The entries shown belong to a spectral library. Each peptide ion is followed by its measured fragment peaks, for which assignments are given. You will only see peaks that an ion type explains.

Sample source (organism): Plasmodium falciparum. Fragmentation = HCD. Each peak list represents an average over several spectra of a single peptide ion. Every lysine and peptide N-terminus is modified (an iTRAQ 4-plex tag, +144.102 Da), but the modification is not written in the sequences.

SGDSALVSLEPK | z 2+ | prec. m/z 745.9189
145.109; I=10 "tag ion"
201.124; I=2 "internal SL"
204.146; I=2 "a1"
232.141; I=4 "b1"
272.161; I=1 "internal SAL"
289.163; I=1 "b2"
291.215; I=15 "y1"
370.258; I=3 "y2-H2O"
388.268; I=100 "y2"
404.191; I=30 "b3"
463.228; I=1 "a4"
473.212; I=3 "b4-H2O"
491.223; I=8 "b4"
499.301; I=11 "y3-H2O"
517.312; I=3 "y3"
534.266; I=4 "a5"
544.250; I=8 "b5-H2O"
562.260; I=23 "b5"
630.396; I=3 "y4"
647.350; I=5 "a6"
657.334; I=2 "b6-H2O"
675.345; I=26 "b6"
699.418; I=1 "y5-H2O"
717.429; I=10 "y5"
736.917; I=3 "prec-H2O^2"
774.414; I=13 "b7"
816.498; I=5 "y6"
843.435; I=7 "b8-H2O"
861.446; I=6 "b8"
929.583; I=2 "y7"
956.520; I=4 "b9-H2O"
974.531; I=1 "b9"
1000.619; I=1 "y8"
1087.652; I=3 "y9"
1103.573; I=5 "b10"
Confidence: 99%